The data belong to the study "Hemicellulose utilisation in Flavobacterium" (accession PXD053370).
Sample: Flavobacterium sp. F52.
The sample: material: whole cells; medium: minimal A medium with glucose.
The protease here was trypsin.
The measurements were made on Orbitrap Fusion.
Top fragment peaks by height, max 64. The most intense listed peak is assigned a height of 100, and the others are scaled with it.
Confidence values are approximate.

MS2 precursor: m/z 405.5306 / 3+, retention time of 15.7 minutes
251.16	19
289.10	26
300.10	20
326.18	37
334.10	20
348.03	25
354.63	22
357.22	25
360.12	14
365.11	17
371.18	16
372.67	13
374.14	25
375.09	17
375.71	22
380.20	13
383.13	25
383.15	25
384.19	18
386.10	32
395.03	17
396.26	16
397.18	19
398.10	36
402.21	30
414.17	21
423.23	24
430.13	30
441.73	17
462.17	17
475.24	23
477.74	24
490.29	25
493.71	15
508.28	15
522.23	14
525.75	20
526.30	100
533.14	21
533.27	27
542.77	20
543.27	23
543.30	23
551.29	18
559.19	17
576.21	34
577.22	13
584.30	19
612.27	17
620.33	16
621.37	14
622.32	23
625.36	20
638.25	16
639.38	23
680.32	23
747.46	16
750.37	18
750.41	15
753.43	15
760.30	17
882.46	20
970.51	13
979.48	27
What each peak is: y4 at 526.30, y5 at 639.38, y7 at 882.46, y7^2 at 441.73, b5 at 576.21, y4-18 at 508.28, y5-18 at 621.37, y6-18 at 750.41, y6-18^2 at 375.71, y9-18^2 at 533.27
Putative peptide: MNSNEIEIHK - 0.90
PTMs: none | Formula: C50H83N15O18S | Matched intensity: 20% | Measured neutral mass: 1213.570 Da